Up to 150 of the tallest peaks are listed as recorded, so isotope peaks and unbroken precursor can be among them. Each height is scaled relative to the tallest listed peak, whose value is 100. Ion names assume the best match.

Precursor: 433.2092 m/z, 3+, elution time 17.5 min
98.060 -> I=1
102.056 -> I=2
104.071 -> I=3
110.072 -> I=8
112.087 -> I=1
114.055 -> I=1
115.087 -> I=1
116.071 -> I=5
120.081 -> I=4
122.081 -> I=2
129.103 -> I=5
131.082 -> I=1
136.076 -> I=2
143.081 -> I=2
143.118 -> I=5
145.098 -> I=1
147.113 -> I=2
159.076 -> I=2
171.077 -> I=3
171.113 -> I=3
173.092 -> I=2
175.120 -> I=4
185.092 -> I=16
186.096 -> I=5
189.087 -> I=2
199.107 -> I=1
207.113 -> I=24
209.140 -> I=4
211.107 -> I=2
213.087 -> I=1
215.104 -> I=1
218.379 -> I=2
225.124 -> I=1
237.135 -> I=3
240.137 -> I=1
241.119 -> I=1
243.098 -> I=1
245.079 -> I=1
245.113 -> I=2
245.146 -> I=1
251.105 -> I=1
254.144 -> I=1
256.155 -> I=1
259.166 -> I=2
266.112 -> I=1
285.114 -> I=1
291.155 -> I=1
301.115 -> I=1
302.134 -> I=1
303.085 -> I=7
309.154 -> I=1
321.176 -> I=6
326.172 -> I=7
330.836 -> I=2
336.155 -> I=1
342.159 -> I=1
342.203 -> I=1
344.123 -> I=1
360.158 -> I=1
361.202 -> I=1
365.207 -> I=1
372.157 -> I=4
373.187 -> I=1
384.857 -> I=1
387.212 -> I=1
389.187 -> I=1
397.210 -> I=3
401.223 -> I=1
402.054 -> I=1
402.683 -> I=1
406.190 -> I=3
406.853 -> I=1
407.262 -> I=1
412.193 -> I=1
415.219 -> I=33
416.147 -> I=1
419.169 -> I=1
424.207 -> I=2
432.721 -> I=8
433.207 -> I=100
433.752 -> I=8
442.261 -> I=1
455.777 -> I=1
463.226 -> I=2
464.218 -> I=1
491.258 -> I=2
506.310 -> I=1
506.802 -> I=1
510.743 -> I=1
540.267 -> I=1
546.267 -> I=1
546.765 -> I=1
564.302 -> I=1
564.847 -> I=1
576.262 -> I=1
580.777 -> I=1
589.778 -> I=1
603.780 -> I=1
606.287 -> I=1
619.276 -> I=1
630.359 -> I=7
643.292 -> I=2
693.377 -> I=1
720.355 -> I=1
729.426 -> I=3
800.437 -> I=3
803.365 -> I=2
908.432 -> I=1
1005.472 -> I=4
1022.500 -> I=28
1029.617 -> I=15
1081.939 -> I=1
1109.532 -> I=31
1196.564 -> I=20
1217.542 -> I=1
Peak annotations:
y_1: 175.120
y_4: 491.258
y_5: 606.287
y_7 2+: 463.226
y_8: 1022.500
y_9: 1109.532
y_10: 1196.564
b_2: 189.087
y_3-NH3: 373.187
y_7-NH3: 908.432
y_8-NH3: 1005.472
y_9-H2O 2+: 546.267
y_10-H2O 2+: 589.778
b_2-H2O: 171.077
parent 3+: 433.207
imm R-NH3: 112.087
imm Y: 136.076
Leading candidate: TSSPYRDTQSR [0.98]
Modified residues: none
Calculated monoisotopic mass: 1296.6058 Da
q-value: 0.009
Taxon: Homo sapiens
Stretches of unproven order: Y5-R6, T8-S10

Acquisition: Species sampled: Homo sapiens. Conditions of this sample: extract: MHC class I immunoprecipitated peptides. Proteolytic digestion was not part of the sample preparation. Mass spectrometer used: orbitrap.